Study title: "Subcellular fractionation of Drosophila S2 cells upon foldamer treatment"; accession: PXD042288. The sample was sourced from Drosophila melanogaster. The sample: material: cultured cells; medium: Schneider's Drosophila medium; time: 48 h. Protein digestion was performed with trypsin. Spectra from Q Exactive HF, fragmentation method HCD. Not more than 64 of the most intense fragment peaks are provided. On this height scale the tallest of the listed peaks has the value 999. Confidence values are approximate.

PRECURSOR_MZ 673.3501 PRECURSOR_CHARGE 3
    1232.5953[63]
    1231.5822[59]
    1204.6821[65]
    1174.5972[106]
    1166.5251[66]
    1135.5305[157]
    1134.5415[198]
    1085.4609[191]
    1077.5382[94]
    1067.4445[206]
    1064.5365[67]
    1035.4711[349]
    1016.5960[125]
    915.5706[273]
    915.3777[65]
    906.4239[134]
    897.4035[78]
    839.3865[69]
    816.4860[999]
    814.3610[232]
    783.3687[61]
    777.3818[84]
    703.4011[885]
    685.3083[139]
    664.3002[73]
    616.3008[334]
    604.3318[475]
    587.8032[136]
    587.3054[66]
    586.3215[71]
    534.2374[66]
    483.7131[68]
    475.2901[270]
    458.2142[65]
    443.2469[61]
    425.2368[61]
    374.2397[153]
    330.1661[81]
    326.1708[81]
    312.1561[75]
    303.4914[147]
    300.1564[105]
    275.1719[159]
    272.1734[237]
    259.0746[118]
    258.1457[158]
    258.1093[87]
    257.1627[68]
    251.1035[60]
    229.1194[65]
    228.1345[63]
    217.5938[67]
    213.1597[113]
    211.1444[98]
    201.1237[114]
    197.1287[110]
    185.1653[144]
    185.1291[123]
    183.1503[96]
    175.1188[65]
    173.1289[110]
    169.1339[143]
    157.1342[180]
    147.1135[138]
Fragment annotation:
- 147.1135: y(1) +K
- 275.1719: y(2) +Q
- 374.2397: y(3) +V
- 475.2901: y(4) +T
- 604.3318: y(5) +E
- 703.4011: y(6) +V
- 816.4860: y(7) +I
- 1016.5960: y(9) +TV
- 1204.6821: y(11) +TS
- 185.1291: b(2) +LA
- 300.1564: b(3) +D
- 814.3610: b(8)
- 257.1627: y(2)-H2O
- 258.1457: y(2)-NH3
- 586.3215: y(5)-H2O
- 587.3054: y(5)-NH3
- 897.4035: b(9)-H2O
- 157.1342: a(2)
- 173.1289: int. TV-CO
- 185.1653: int. VI-CO
- 201.1237: int. TV
- 213.1597: int. VI
- 228.1345: int. VQ
- 229.1194: int. VE
- 258.1093: int. QE
- 312.1561: int. VET-H2O
- 330.1661: int. VET
Peptide call: LADEGAQETSTVIVETVQK - 0.99
Mods: none
Formula: C85H144N22O34
Theoretical neutral mass: 2017.0215 Da
Mass error: +3.4 ppm
Backbone bonds with an ion: 11 of 18
Precursor neutral mass: 2017.028 Da
Order not fixed by the main ion series: L1-A2, E4-E8, T9-S10, T11-V12